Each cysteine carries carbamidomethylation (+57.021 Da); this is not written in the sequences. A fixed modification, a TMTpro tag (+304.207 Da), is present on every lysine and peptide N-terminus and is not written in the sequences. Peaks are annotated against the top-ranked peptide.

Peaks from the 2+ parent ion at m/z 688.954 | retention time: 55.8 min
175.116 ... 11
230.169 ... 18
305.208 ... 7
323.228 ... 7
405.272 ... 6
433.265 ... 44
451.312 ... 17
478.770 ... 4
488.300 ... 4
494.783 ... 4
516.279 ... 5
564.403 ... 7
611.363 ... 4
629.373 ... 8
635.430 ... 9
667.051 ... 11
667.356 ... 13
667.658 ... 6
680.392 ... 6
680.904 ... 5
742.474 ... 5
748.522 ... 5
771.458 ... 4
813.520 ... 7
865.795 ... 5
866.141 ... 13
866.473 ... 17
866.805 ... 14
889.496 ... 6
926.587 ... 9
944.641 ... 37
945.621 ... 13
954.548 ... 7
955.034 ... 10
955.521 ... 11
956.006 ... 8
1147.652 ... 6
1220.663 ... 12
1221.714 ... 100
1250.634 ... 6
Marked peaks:
y1	451.312
y2	564.403
y3	635.430
y4	748.522
y6	944.641
b1	433.265
b4	742.474
b5	813.520
b6	926.587
a1	405.272
Putative peptide: QPVLAIK [0.98]
Molecular formula: C52[13C]14H115N11[15N]4O15
Explained intensity: 30%
Backbone bonds with an ion: 5 of 6
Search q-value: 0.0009
Protein: Replication protein A 70 kDa DNA-binding subunit (RPA1, P27694)
Observed mass: 1375.893 Da
Residues the ladder does not order: P2-V3

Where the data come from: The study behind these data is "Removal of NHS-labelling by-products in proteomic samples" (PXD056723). Species listed for the study: Homo sapiens and Bos taurus. The sample: strain: Expi293; material: cell line tryptic peptides; treatment: Tris quench. Protease: trypsin. Run on Orbitrap Ascend, fragmented with HCD.